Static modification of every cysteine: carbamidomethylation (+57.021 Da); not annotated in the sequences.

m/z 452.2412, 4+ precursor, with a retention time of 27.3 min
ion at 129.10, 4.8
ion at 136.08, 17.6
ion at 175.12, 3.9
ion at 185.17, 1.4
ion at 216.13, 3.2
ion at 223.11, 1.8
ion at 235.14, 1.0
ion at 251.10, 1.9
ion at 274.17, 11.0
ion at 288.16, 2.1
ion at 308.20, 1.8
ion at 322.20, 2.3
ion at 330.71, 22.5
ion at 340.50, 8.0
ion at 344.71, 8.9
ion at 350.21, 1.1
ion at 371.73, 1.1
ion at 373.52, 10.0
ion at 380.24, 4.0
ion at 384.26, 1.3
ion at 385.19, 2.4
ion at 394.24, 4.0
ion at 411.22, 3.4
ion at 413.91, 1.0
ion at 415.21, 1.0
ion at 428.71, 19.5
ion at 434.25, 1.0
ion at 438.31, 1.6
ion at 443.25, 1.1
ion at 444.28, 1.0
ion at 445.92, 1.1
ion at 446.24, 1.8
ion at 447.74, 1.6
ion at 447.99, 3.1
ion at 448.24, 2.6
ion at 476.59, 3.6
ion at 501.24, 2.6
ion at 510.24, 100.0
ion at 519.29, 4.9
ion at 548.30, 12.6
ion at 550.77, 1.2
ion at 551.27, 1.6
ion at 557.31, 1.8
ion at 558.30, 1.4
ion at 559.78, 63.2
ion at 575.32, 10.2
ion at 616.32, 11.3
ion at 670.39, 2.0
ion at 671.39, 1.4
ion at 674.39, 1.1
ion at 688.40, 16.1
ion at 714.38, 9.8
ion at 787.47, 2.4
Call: YSKPVLVYSWHRDR
Probability correct: 99%
Elemental formula: C84H124N24O21
Monoisotopic mass: 1804.9373 Da
Backbone bonds with an ion: 9 of 13
Annotated peaks: 136.08 = Y immonium, 175.12 = y1, 216.13 = internal SK, 223.11 = a2, 251.10 = b2, 288.16 = b5²⁺, 340.50 = y7³⁺, 344.71 = b6²⁺, 373.52 = y8³⁺, 385.19 = y5²⁺, 394.24 = b7²⁺, 411.22 = y9³⁺, 428.71 = y6²⁺, 438.31 = internal KPVL, 447.74 = precursor-H2O⁴⁺, 447.99 = precursor-NH3⁴⁺, 448.24 = precursor-NH3⁴⁺ 13C, 476.59 = y11³⁺, 501.24 = y7-H2O²⁺, 510.24 = y7²⁺, 519.29 = b9²⁺, 548.30 = y13³⁺, 550.77 = y8-H2O²⁺, 551.27 = y8-H2O²⁺ 13C, 557.31 = b5-H2O, 559.78 = y8²⁺, 575.32 = b5, 616.32 = y9²⁺, 670.39 = b6-H2O, 688.40 = b6, 714.38 = y11²⁺, 787.47 = b7

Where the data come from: Conditions of this sample: run type: standard. Ion dissociation was performed by HCD. No biological sample was used; the peptides were synthesised.